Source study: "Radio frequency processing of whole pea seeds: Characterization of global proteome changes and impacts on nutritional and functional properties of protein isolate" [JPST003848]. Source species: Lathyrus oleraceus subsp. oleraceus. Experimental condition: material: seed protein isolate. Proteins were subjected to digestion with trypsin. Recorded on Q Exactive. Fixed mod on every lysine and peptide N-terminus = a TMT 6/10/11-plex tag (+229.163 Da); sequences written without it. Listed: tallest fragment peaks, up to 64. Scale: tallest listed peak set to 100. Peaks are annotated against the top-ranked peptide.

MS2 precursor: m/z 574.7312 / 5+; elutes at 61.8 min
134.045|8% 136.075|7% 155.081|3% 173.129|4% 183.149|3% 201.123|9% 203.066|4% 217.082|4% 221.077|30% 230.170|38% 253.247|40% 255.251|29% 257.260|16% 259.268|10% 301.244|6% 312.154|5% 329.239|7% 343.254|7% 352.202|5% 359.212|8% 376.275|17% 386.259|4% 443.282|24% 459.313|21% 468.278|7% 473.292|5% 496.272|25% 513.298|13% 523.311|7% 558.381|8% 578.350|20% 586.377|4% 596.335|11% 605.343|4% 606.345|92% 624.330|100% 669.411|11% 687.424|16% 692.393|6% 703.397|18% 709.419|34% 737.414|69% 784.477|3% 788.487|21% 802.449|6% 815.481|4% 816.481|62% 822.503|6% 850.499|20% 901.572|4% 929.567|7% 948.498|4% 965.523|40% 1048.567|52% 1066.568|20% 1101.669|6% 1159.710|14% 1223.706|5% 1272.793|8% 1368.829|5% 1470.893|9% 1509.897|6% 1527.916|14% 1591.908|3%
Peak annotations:
376.275: y1
523.311: y2
1223.706: y6
1591.908: y10
359.212: b1
496.272: b2
624.330: b3
737.414: b4
850.499: b5
965.523: b6
1066.568: b7
459.313: y2-CH4SO
558.381: y3-CH4SO
687.424: y4-CH4SO
802.449: y5-CH4SO
1159.710: y6-CH4SO
1272.793: y7-CH4SO
1470.893: y9-CH4SO
1527.916: y10-CH4SO
948.498: b6-NH3
1048.567: b7-H2O
468.278: a2
596.335: a3
709.419: a4
822.503: a5
586.377: int. LKD
784.477: int. PTLKD
230.170: intact tag
Possible identities:
1) EHQIIDTLVGPTLKDEVM[+15.9949]K, near certain, 99%
Calculated monoisotopic mass: 2868.6239 Da; Mass error: -1.5 ppm; Explained intensity: 53%; Precursor neutral mass: 2868.620 Da